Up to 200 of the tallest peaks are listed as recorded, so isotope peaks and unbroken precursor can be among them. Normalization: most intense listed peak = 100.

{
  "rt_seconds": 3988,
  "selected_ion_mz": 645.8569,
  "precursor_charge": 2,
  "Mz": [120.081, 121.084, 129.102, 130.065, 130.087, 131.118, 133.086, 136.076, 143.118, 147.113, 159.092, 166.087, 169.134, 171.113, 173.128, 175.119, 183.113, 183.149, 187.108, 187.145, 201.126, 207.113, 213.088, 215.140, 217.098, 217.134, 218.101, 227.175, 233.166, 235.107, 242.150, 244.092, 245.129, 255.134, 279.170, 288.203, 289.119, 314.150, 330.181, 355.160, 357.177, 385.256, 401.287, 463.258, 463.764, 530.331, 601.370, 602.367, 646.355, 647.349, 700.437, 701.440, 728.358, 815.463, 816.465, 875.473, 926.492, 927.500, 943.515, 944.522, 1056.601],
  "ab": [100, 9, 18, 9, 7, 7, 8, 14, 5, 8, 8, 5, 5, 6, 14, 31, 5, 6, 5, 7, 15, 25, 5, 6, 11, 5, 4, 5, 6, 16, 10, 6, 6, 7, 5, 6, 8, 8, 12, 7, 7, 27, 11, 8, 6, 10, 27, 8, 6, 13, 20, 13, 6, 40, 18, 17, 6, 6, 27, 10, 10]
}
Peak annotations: 120.081 (immonium F), 121.084 (immonium F isotope), 143.118 (int. VA-CO), 171.113 (int. VA), 175.119 (y1), 207.113 (a2), 217.098 (b2-H2O), 218.101 (b2-H2O isotope), 227.175 (int. LL), 235.107 (b2), 242.150 (int. LQ), 244.092 (int. QD), 288.203 (y2), 330.181 (b3-H2O), 357.177 (int. LQD), 401.287 (y3), 463.258 (y8-H2O 2+), 463.764 (y8-H2O 2+ isotope), 530.331 (y4), 601.370 (y5), 700.437 (y6), 701.440 (y6 isotope), 815.463 (y7), 816.465 (y7 isotope), 926.492 (y8-NH3), 927.500 (y8-NH3 isotope), 943.515 (y8), 944.522 (y8 isotope), 1056.601 (y9)
Peptide call: FSLQDVAELLR - firm
Share of listed intensity explained: 62%
Bonds covered: 9 of 10
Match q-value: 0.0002
Protein match: NAD-dependent protein deacetylase sirtuin-3 (Sirt3, Q8R104)
Protein positions: 58-68

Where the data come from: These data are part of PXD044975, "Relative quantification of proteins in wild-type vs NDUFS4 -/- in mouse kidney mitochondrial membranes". Source species: Mus musculus. Sample details: material: kidney mitochondrial membranes; genotype: wild type; health: healthy; time: age 4-5 weeks. enzyme=trypsin. For these measurements the instrument was Q Exactive HF and fragmentation was done by HCD.